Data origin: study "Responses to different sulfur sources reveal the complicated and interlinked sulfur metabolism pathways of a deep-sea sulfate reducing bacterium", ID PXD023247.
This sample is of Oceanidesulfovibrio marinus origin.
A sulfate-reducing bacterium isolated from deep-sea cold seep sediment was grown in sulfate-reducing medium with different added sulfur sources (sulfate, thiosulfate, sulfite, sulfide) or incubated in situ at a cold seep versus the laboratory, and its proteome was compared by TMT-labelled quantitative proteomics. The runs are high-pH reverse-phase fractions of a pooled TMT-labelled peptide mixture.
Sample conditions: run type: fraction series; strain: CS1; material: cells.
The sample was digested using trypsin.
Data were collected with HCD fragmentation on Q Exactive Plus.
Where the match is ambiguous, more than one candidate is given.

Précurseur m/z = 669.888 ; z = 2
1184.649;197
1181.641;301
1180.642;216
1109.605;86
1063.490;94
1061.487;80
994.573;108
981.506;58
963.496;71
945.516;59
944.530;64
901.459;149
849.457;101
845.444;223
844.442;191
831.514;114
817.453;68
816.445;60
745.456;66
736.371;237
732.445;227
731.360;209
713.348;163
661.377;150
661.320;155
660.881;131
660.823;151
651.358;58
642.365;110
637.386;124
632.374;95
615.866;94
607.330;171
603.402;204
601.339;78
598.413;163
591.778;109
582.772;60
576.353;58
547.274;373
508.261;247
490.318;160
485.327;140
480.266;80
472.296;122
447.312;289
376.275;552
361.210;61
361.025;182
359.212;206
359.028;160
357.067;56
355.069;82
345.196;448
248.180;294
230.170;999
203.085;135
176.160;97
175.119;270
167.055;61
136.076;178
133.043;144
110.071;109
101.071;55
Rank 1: [+229.1629]-DYVELNK[+229.1629]
Est. probability: 0.99
Also possible: none
Theoretical neutral mass: 1337.7597 Da
Bonds covered: 6 of 6
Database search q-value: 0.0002
Residues whose order the peaks leave open: none
Fragment assignments: 376.28 [y1 +K[+229.1629]], 490.32 [y2 +N], 603.40 [y3 +L], 732.45 [y4 +E], 831.51 [y5 +V], 994.57 [y6 +Y], 345.20 [b1 +[+229.1629]-D], 508.26 [b2 +Y], 607.33 [b3 +V], 736.37 [b4 +E], 849.46 [b5 +L], 963.50 [b6 +N], 480.27 [a2], 660.88 [precursor-18(2+)], 661.38 [precursor-17(2+)], 136.08 [immonium Y], 230.17 [cleaved tag]